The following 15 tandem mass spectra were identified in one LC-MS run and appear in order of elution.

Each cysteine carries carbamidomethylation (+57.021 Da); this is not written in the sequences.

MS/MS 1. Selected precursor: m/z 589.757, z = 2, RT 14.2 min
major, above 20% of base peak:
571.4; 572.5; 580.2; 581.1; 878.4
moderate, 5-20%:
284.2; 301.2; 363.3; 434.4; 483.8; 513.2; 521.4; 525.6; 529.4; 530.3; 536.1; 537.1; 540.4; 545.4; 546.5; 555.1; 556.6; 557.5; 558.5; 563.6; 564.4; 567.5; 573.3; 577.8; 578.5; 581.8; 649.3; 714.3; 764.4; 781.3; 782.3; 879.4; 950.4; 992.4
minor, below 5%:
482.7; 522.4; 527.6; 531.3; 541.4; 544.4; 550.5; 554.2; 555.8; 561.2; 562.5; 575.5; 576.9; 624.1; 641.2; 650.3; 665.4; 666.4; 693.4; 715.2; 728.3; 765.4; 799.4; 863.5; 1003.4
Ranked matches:
  WNNDQSASEK, probability 0.99
Modifications: none
Stretches of unproven order: S8-K10
Marked peaks: 284.2: b2-NH3, 301.2: b2, 363.3: y3, 434.4: y4, 513.2: b4-NH3, 521.4: y5, 522.4: y5 13C, 530.3: b4, 581.1: precursor-H2O^2, 641.2: b5-NH3, 649.3: y6, 650.3: y6 13C, 728.3: b6-NH3, 764.4: y7, 765.4: y7 13C, 799.4: b7-NH3, 878.4: y8, 879.4: y8 13C, 992.4: y9

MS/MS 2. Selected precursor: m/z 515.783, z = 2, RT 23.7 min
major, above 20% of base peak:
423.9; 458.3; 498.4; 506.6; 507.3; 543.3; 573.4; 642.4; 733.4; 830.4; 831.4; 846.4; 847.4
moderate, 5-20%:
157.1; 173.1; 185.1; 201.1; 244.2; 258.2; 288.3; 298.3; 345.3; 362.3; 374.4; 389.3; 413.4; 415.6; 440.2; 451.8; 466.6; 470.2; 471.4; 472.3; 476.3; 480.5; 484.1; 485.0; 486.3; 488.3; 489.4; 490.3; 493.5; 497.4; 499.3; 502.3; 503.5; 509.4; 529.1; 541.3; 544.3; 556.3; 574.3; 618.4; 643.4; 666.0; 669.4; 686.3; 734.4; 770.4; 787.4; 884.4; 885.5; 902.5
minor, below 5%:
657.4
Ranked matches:
  AIIDQQTNK, probability 0.90
  GGETIAQVQK, probability 0.05
More than one sequence is compatible with the scan.
Modifications: none
Stretches of unproven order: none
Marked peaks (top candidate): 157.1: a2, 185.1: b2, 244.2: y2-NH3, 298.3: b3, 345.3: y3-NH3, 362.3: y3, 413.4: b4, 423.9: y7^2, 480.5: y8^2, 506.6: precursor-H2O^2, 541.3: b5, 618.4: y5, 669.4: b6, 733.4: y6, 734.4: y6 13C, 770.4: b7, 846.4: y7, 847.4: y7 13C, 884.4: b8, 885.5: b8 13C

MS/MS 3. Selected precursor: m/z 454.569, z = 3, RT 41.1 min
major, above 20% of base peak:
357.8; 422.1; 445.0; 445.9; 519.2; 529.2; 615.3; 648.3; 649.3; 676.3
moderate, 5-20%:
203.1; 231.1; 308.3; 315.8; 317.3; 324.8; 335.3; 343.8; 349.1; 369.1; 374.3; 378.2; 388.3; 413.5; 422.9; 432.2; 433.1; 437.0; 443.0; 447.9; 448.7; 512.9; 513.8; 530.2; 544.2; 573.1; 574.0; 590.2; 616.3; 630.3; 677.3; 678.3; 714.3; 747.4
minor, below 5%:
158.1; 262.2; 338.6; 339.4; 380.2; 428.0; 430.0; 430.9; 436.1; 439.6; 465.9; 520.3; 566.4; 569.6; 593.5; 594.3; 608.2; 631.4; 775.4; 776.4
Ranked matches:
  KDVSNAVESGLDK, probability 0.99
Modifications: none
Stretches of unproven order: K1-N5, G10-L11, D12-K13
Marked peaks: 262.2: y2, 308.3: b6^2, 324.8: y6^2, 357.8: b7^2, 374.3: y7^2, 422.1: b8^2, 432.2: y4, 519.2: y5, 520.3: y5 13C, 544.2: b5, 615.3: b6, 616.3: b6 13C, 630.3: y6-H2O, 631.4: y6-H2O 13C, 648.3: y6, 649.3: y6 13C, 714.3: b7, 747.4: y7

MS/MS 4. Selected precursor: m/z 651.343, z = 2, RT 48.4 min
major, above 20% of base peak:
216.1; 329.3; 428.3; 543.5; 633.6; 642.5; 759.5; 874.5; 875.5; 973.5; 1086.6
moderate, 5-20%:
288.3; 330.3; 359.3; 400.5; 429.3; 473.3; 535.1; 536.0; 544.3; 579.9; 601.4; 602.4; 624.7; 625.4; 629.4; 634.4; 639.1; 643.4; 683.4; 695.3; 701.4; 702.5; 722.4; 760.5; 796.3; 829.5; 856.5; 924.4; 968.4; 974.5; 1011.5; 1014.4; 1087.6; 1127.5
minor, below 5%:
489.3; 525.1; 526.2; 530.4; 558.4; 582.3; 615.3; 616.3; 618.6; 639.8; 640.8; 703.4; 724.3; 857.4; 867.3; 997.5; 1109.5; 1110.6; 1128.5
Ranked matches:
  SQLVDGTQNAIR, probability 0.99
Modifications: none
Stretches of unproven order: S1-Q2
Marked peaks: 216.1: b2, 288.3: y2, 329.3: b3, 359.3: y3, 428.3: b4, 429.3: b4 13C, 473.3: y4, 543.5: b5, 544.3: b5 13C, 582.3: b6-H2O, 601.4: y5, 602.4: y5 13C, 642.5: precursor-H2O^2, 683.4: b7-H2O, 701.4: b7, 702.5: y6, 703.4: y6 13C, 759.5: y7, 760.5: y7 13C, 829.5: b8, 856.5: y8-H2O, 874.5: y8, 875.5: y8 13C, 973.5: y9, 974.5: y9 13C, 997.5: b10-NH3, 1014.4: b10, 1086.6: y10, 1087.6: y10 13C, 1110.6: b11-NH3, 1127.5: b11, 1128.5: b11 13C

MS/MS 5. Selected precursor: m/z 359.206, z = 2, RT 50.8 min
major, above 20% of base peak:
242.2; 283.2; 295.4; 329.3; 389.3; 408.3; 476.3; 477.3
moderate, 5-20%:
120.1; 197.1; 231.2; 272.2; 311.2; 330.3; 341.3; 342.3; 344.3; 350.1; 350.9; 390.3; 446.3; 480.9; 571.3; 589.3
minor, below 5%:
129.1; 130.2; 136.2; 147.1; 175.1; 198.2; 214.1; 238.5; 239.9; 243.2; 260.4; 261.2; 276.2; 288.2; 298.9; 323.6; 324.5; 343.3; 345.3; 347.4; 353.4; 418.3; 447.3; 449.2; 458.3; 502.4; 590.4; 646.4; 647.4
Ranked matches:
  AGLFGPR, probability 0.99
Modifications: none
Stretches of unproven order: none
Marked peaks: 120.1: immonium F, 129.1: b2, 175.1: y1, 214.1: a3, 242.2: b3, 272.2: y2, 295.4: y5^2, 311.2: y3-H2O, 329.3: y3, 350.1: precursor-H2O^2, 389.3: b4, 390.3: b4 13C, 446.3: b5, 447.3: b5 13C, 476.3: y4, 477.3: y4 13C, 571.3: y5-H2O, 589.3: y5, 590.4: y5 13C, 646.4: y6, 647.4: y6 13C

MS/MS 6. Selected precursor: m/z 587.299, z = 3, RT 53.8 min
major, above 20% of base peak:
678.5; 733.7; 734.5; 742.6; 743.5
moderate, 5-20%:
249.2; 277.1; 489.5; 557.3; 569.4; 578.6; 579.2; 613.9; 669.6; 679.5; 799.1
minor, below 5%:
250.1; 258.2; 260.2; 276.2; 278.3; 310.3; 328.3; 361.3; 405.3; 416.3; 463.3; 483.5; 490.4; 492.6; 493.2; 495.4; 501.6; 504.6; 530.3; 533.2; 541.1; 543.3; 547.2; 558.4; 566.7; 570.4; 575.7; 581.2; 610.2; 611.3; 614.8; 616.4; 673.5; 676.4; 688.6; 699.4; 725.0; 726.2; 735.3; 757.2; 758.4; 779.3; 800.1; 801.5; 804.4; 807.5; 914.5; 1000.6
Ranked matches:
  YIQELESHVKQEEK, probability 0.99
Modifications: none
Stretches of unproven order: Y1-I2, Q3-E4, E6-E12
Marked peaks: 249.2: a2, 276.2: y2, 277.1: b2, 557.3: y9^2, 613.9: y10^2, 678.5: y11^2 or b11^2, 733.7: y12-H2O^2 or b12-H2O^2, 742.6: y12^2, 807.5: b13^2

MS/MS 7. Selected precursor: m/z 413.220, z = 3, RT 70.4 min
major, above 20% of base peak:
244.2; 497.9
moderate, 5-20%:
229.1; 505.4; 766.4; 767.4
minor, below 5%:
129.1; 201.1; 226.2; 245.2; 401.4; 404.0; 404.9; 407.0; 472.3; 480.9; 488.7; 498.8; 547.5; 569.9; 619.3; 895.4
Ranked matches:
  VEFFKEVDPK, probability 0.90
Modifications: none
Stretches of unproven order: F3-D8, P9-K10
Marked peaks: 201.1: a2, 226.2: y2-H2O, 229.1: b2, 244.2: y2, 497.9: b8^2, 505.4: y8^2, 569.9: y9^2

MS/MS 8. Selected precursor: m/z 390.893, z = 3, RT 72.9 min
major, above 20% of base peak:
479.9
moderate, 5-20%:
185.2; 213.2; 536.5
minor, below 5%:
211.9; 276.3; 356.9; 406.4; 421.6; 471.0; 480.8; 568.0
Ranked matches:
  VLFVTAIDHR, probability 0.90
Modifications: none
Stretches of unproven order: V4-R10
Marked peaks: 185.2: a2, 213.2: b2, 406.4: y7^2, 479.9: y8^2, 536.5: y9^2

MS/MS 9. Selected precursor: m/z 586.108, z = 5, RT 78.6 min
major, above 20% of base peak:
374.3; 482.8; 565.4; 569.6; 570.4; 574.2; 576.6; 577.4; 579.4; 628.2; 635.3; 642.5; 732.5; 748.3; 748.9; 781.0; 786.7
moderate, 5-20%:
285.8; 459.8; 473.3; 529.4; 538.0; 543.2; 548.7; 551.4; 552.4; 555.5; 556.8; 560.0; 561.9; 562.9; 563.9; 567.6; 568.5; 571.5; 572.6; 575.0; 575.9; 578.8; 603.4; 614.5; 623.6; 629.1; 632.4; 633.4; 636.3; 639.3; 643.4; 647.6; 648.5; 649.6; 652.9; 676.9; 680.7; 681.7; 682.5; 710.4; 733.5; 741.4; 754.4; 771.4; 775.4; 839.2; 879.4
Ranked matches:
  YNNKDVHVSLIPNPSHLEANNPVAVGK, probability 0.90
Modifications: none
Stretches of unproven order: Y1-D5, V6-S9, P12-N13, P14-N21, A24-K27
Marked peaks: 285.8: y6^2, 374.3: y4, 473.3: y5, 529.4: b9^2, 570.4: y6, 571.5: y6 13C, 635.3: b5, 636.3: b5 13C, 642.5: b11^2, 748.3: b13^2, 786.7: b21^3

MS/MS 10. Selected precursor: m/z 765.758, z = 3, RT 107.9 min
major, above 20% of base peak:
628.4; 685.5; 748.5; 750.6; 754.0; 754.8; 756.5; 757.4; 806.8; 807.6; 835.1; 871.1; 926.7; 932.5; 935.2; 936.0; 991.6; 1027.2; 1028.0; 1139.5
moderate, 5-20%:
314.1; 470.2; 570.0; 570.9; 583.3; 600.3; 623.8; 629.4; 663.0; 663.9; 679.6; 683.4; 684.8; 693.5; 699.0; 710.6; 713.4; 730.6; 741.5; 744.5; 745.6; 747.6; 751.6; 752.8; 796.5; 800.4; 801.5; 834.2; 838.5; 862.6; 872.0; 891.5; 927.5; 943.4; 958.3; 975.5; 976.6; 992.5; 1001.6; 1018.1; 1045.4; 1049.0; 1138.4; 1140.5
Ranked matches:
  IEAIQQINNTIEKGDPGLTLK, probability 0.99
Modifications: none
Stretches of unproven order: I1-E2, N9-K13, G14-D15, P16-K21
Marked peaks: 314.1: b3, 628.4: y6, 629.4: y6 13C, 683.4: b6, 693.5: y13^2, 748.5: b13^2, 750.6: y14^2, 796.5: b7, 800.4: y8, 806.8: y15^2, 871.1: y16^2, 935.2: y17^2, 991.6: y18^2, 1027.2: y19^2

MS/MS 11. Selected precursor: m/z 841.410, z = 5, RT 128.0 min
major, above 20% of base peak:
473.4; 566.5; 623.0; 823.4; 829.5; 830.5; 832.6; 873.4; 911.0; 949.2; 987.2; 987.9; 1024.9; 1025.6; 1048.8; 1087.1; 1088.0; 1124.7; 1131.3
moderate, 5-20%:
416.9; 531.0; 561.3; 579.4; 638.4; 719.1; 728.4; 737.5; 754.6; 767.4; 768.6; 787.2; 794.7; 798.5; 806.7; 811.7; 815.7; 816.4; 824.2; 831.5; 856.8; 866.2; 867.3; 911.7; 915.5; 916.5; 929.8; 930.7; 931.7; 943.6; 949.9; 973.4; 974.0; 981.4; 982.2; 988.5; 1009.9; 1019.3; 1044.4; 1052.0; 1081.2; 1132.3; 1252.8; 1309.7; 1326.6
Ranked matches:
  YRPTDAQLDAINDLINESDLSQAAEDEDGEKTEALKPK, probability 0.90
Modifications: none
Organism: Magallana gigas
Stretches of unproven order: Y1-Q7, N16-E17, S18-K38
Marked peaks: 416.9: b7^2, 473.4: b8^2, 531.0: b9^2, 566.5: b10^2, 623.0: b11^2, 737.5: b13^2, 754.6: y21^3, 832.6: b7, 873.4: y24^3, 911.0: y25^3, 949.2: y26^3, 987.2: y27^3, 1024.9: y28^3, 1048.8: y29^3, 1087.1: y30^3, 1124.7: y31^3, 1131.3: y21^2 or b10, 1252.8: y23^2, 1326.6: y12-H2O

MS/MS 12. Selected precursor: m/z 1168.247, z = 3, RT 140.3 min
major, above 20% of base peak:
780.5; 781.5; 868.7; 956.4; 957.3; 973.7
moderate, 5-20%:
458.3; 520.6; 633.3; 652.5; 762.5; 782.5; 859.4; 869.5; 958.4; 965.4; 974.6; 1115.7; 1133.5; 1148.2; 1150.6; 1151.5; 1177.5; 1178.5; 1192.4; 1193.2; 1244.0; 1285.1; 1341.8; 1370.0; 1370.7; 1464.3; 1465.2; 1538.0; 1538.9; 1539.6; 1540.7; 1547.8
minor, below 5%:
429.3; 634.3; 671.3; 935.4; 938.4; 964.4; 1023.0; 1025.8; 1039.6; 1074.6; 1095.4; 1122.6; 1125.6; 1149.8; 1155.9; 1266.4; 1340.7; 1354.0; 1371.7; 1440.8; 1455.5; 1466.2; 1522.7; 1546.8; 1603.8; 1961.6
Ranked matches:
  [Acetyl]-SWLFGMGGGGQGPPSVPLPPSDGKDGSDPPKPLTK, probability 0.90
Modifications: acetylation on the N-terminus
Organism: Magallana gigas
Stretches of unproven order: S1-L3, G10-Q11, P13-S15, P17-L18, P19-D25, G26-D28, P29-K31, P32-K35
Marked peaks: 429.3: b3, 458.3: y4, 633.3: b5, 634.3: b5 13C, 762.5: y7-H2O, 780.5: y7, 781.5: y7 13C, 859.4: y17-H2O^2, 868.7: y17^2, 935.4: b9, 973.7: y19^2, 1023.0: y20^2, 1039.6: y10, 1177.5: b12, 1178.5: b12 13C, 1192.4: y24^2, 1341.8: y28^2, 1370.0: y29^2, 1464.3: y31^2, 1538.0: y32^2, 1539.6: b16-H2O

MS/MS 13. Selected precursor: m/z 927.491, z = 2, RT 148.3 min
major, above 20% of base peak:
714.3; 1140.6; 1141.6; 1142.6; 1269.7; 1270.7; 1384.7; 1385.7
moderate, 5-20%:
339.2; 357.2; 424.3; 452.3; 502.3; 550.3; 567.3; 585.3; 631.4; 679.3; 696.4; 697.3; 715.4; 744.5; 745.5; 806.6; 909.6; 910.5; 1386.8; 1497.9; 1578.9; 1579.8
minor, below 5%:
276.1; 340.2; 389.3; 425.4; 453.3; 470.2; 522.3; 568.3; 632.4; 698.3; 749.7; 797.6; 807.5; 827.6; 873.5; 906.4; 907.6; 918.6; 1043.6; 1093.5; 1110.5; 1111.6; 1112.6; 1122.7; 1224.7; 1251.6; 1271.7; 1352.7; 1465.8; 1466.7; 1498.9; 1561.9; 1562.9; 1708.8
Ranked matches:
  ELNLDEPLGELELIEK, probability 0.99
Modifications: none
Stretches of unproven order: E1-L2, L8-G9, E15-K16
Marked peaks: 276.1: y2, 339.2: b3-H2O, 357.2: b3, 389.3: y3, 452.3: b4-H2O, 470.2: b4, 502.3: y4, 522.3: y9^2, 567.3: b5-H2O, 585.3: b5, 631.4: y5, 632.4: y5 13C, 696.4: b6-H2O, 697.3: b6-NH3, 698.3: b6-NH3 13C, 714.3: b6, 715.4: b6 13C, 744.5: y6, 745.5: y6 13C, 806.6: y14^2, 873.5: y7, 906.4: b8-H2O, 907.6: b8-NH3, 918.6: precursor-H2O^2, 1043.6: y9, 1093.5: b10-NH3, 1110.5: b10, 1111.6: b10 13C, 1122.7: y10-H2O, 1140.6: y10, 1141.6: y10 13C, 1251.6: y11-H2O, 1269.7: y11, 1270.7: y11 13C, 1352.7: b12, 1384.7: y12, 1385.7: y12 13C, 1465.8: b13, 1466.7: b13 13C, 1497.9: y13, 1498.9: y13 13C, 1561.9: b14-NH3, 1562.9: b14-NH3 13C, 1578.9: b14, 1579.8: b14 13C

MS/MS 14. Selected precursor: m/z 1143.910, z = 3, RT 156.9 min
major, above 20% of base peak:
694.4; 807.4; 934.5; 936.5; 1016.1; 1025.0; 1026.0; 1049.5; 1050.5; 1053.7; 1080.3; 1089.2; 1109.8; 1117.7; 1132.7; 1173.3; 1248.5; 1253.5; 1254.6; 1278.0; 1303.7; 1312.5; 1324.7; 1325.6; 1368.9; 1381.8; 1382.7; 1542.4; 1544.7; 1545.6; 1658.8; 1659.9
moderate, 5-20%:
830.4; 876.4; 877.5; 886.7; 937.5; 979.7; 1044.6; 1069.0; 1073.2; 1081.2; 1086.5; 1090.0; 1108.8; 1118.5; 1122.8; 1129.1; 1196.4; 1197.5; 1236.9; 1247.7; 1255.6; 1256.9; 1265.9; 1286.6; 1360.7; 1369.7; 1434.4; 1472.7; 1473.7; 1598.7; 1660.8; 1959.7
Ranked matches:
  LLTSEM[Oxidation]GKPLAESVGELNYGAGFLELFAEEAK, probability 0.99
Modifications: oxidation on M6
Stretches of unproven order: L1-K8, P9-L10, A11-E12, S13-V14, G15-N18, F27-E29, E30-K32
Marked peaks: 694.4: y6, 807.4: y7, 830.4: b16^2 or y15^2, 876.4: b8, 877.5: b17-H2O^2 or y16-H2O^2, 886.7: y16^2 or b17^2, 934.5: b18-H2O^2, 936.5: y8, 937.5: y8 13C, 979.7: y18^2, 1016.1: b19-H2O^2, 1025.0: b19^2, 1044.6: b20-H2O^2, 1049.5: y9, 1050.5: y9 13C, 1053.7: b20^2, 1080.3: b21-H2O^2, 1086.5: b10, 1089.2: b21^2, 1117.7: b22^2, 1247.7: b24^2, 1253.5: y11, 1254.6: y11 13C, 1278.0: y24^2, 1286.6: b12, 1312.5: b25^2, 1324.7: y12, 1325.6: y12 13C, 1368.9: b26^2, 1381.8: y13, 1382.7: y13 13C, 1472.7: b14, 1473.7: b14 13C, 1542.4: b29^2, 1544.7: y14, 1658.8: y15 or b16

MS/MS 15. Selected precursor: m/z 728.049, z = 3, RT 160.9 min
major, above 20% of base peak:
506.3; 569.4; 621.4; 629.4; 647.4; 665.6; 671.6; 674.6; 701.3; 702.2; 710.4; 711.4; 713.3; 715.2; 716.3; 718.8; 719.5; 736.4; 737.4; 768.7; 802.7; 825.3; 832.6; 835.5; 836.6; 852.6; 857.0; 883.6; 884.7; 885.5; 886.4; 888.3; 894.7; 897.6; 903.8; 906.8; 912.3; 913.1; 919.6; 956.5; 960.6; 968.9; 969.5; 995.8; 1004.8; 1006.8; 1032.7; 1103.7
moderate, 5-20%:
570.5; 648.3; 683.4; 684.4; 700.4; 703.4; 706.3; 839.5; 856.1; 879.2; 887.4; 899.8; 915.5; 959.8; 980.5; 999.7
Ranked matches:
  AVTVYLPFVEEVVDDFIAR, probability 0.99
Modifications: none
Stretches of unproven order: A1-V2, T3-V4, P7-V12, F16-A18
Marked peaks: 506.3: y4, 621.4: y5, 629.4: b6-H2O, 647.4: b6, 648.3: b6 13C, 674.6: b12^2, 736.4: y6, 737.4: y6 13C, 768.7: y13^2, 825.3: y14^2, 835.5: y7, 836.6: y7 13C, 906.8: y15^2, 1004.8: b18^2, 1006.8: y17^2

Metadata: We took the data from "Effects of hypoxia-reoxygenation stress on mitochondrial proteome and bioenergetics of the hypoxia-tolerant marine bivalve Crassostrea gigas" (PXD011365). Sample origin: Magallana gigas. Conditions of this sample: material: gill mitochondria; extract: phosphoprotein-enriched mitochondrial proteins. Protease for the digest: trypsin. The peptide ions were fragmented by CID. The fragment scans are low resolution (about ±0.5 m/z).